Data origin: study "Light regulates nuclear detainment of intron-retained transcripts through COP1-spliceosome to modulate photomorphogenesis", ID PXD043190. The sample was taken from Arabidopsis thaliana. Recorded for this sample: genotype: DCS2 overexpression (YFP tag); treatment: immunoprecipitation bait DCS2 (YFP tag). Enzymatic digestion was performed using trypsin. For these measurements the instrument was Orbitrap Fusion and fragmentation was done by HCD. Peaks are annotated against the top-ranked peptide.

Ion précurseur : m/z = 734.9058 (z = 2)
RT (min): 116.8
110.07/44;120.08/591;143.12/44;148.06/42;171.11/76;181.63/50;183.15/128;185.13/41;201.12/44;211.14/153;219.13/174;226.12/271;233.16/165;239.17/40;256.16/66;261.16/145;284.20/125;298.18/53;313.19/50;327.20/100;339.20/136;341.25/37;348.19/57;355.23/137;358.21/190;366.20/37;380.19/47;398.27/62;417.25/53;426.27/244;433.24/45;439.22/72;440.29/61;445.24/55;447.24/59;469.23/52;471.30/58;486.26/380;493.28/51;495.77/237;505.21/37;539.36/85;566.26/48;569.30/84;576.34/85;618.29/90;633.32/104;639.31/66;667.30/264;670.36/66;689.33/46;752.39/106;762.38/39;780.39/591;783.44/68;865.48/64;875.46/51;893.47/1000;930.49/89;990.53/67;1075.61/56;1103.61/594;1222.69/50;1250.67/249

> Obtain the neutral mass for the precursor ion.
Mass (neutral) 1467.797 Da, computed as (m/z − 1.00728) × 2.

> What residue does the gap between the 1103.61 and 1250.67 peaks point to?
The match is phenylalanine (F): gap 147.06, residue mass 147.07.

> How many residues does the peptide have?
Residue count: 13.

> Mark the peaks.
ion	m/z
y2 +LS	219.13
y3 +F	366.20
y5 +PI	576.34
b6	667.30
b7 +L	780.39
b8 +L	893.47
b8²⁺	447.24
b9 +P	990.53
b9²⁺	495.77
b10 +I	1103.61
b11 +F	1250.67
y2-H2O	201.12
y3-H2O	348.19
b7-H2O	762.38
b8-H2O	875.46
a6	639.31
a7	752.39
a8	865.48
a10	1075.61
a11	1222.69
internal LP-CO	183.15
internal LP	211.14
internal IF-CO	233.16
internal IF	261.16
internal PIF	358.21
internal IEH	380.19
internal LPIF	471.30
internal IEHL	493.28
H immonium	110.07
F immonium	120.08

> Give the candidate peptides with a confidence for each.
#1 DATIEHLLPIFLS | 98%